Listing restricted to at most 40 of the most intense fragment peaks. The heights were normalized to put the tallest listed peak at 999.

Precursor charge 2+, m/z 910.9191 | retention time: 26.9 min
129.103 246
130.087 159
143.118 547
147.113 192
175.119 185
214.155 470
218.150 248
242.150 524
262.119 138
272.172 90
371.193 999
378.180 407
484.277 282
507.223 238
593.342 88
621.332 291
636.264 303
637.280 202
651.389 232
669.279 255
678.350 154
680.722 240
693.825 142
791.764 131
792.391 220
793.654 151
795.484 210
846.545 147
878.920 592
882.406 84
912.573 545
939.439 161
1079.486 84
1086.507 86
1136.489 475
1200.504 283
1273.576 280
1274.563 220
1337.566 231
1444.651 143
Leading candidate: [Carbamidomethyl]-LAELHGNM[Oxidation]FVEEC[Carbamidomethyl]AK
Confidence in the match: 75%
Other contenders: none close
Precursor neutral mass: 1819.824 Da
Annotated peaks: {"b3+": 371.193, "precursor-CH4SO++": 878.920, "a1+": 143.118, "b2+": 242.150, "a2+": 214.155, "y3+": 378.180, "y5+": 636.264, "b5+": 621.332, "y10+": 1200.504, "b4+": 484.277, "y11++": 669.279, "y2+": 218.150, "y1-H2O+": 129.103, "y4+": 507.223, "y11+": 1337.566, "b7+": 792.391, "y1+": 147.113, "b8+": 939.439, "y1-NH3+": 130.087, "b6+": 678.350, "a5+": 593.342, "b9+": 1086.507, "y7+": 882.406, "y9-CH4SO+": 1079.486}

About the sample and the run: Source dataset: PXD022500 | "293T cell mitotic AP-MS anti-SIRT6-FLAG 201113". Species sampled: Homo sapiens. Protein cleavage by trypsin. The peptide ions were fragmented by HCD; the mass spectrometer was Q Exactive HF.